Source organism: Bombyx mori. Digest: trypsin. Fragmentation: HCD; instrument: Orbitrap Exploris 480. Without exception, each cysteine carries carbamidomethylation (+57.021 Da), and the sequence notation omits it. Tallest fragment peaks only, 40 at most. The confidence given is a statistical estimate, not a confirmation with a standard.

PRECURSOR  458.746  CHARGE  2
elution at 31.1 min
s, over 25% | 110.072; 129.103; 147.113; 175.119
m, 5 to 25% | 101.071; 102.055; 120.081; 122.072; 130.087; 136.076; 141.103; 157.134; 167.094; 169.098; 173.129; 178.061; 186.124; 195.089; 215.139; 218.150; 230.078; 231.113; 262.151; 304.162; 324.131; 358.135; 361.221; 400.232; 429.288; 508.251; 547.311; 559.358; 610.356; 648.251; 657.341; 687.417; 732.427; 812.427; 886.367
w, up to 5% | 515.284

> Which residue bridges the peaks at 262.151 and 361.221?
Delta = 99.070; match: valine (V) (residue mass 99.068).

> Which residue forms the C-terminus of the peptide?
Arginine, written R.

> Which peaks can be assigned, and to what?
y1	175.119
y5	559.358
y6	687.417
y3	361.221
immonium Q	101.071
b3	358.135
b2	230.078
y2	262.151

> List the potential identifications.
1. NDQVVVSR: near certain

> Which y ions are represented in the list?
y1, y2, y3, y5 and y6.